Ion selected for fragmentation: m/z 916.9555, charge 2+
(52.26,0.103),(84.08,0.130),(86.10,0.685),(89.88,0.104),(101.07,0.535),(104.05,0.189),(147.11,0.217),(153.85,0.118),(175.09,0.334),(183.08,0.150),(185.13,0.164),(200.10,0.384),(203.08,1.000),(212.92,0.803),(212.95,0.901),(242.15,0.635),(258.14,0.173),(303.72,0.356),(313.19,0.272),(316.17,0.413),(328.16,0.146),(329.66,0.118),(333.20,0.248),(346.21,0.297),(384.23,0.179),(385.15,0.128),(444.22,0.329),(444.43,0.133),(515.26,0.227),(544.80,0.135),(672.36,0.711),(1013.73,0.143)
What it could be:
- MALQAQTTGQMPTQAQK 90%
Modifications: none; Formula: C75H129N23O26S2; Precursor mass error: +2.4 ppm; Share of listed intensity explained: 67%; Bonds covered: 7 of 16; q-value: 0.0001; Precursor neutral mass: 1831.896 Da; Order taken from the database: M1-A2, Q6-M11, P12-Q14, A15-Q16
Assignments:
203.08: b2
672.36: y6
86.10: imm L/I
242.15: internal LQ
101.07: imm Q
316.17: b3
200.10: internal QA
175.09: a2
444.22: b4
346.21: y3
313.19: internal ALQ
515.26: b5
147.11: y1
104.05: imm M
384.23: internal ALQA
258.14: y2-NH3
185.13: internal AL
328.16: internal QAQ
84.08: imm K-NH3

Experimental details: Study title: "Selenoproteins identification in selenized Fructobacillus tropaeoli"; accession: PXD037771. The origin of the sample is Fructobacillus tropaeoli. Conditions of this sample: strain: CRL 2034; material: cell-free extract; medium: MRSf; time: 24 h growth; extract: size-exclusion chromatography selenium peak fraction, trypsin digest. The digestion used trypsin. Instrument used: Q Exactive HF. Fragmentation used: HCD.